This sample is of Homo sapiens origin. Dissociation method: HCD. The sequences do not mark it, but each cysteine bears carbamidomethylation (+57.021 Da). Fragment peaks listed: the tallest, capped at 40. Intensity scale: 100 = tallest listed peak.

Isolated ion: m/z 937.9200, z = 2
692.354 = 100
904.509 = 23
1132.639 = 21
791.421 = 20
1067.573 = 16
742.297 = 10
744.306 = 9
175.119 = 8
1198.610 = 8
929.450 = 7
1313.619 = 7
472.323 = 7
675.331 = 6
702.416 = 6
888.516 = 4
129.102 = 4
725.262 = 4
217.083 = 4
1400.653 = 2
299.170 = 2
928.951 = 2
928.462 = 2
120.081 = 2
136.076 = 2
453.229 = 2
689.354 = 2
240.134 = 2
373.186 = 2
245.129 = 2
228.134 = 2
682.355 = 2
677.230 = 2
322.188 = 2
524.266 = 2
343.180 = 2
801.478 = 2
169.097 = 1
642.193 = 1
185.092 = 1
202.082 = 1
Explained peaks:
- immonium F, 120.081
- immonium Y, 136.076
- int(PA), 169.097
- y1, 175.119
- int(SN), 202.082
- b2, 217.083
- int(PAA), 240.134
- y2, 322.188
- y3, 453.229
- y4, 524.266
- y6-NH3, 675.331
- b7, 677.230
- y6, 692.354
- y7, 791.421
- y8, 904.509
- y9, 1067.573
- y10, 1198.610
- y11, 1313.619
- y12, 1400.653
Putative peptide: SEGSNSDMYLVPAAMFR
Probability: 99%
Other contenders: nothing close
PTMs: none; Matched intensity: 69%; Bond coverage: 12 of 16; Protein: Glutamine synthetase (GLUL, P15104); Location: 70-86; Taxon: Homo sapiens; Precursor neutral mass: 1873.825 Da; Order taken from the database: S1-E2, G3-N5, P12-A13